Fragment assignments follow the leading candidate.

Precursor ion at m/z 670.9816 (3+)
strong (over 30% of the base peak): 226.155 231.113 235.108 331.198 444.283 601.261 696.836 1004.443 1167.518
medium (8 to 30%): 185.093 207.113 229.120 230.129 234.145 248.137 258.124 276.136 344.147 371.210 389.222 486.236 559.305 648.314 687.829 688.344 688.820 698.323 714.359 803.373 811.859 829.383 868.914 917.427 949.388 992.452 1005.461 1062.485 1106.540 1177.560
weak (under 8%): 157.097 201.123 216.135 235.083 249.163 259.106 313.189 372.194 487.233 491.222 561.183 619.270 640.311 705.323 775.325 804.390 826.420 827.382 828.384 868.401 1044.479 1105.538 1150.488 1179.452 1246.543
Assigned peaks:
- 157.097: y(3)-H2O++
- 185.093: PS internal
- 201.123: LD-CO internal
- 216.135: y(2)-H2O
- 226.155: PK internal
- 229.120: LD internal
- 234.145: y(2)
- 248.137: a(2)
- 258.124: b(2)-H2O
- 259.106: b(2)-NH3
- 276.136: b(2)
- 313.189: y(3)-H2O
- 331.198: y(3)
- 344.147: LDD internal
- 371.210: b(3)-H2O
- 372.194: b(3)-NH3
- 389.222: b(3)
- 444.283: y(4)
- 486.236: b(4)-H2O
- 559.305: y(5)
- 601.261: b(5)-H2O
- 619.270: b(5)
- 648.314: y(11)++
- 687.829: y(12)-H2O++
- 688.344: y(6)
- 696.836: y(12)++
- 698.323: b(6)-H2O
- 705.323: PKYSND internal
- 775.325: b(13)-H2O++
- 803.373: y(7)
- 811.859: y(14)++
- 826.420: b(7)-H2O
- 827.382: b(7)-NH3
- 828.384: b(7)-NH3 isotope
- 868.401: y(15)++
- 917.427: y(8)
- 1004.443: y(9)
- 1150.488: y(10)-NH3
- 1167.518: y(10)
Possible sequences:
  QFLDDPKYSNDEDLPSK 0.99
Modified residues: none; Neutral mass: 2009.923 Da; Residues whose order the peaks leave open: Q1-F2, S16-K17

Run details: Source organism: Mus musculus. Peptides were generated by digestion with trypsin. Run on Orbitrap Exploris 480, fragmented with HCD.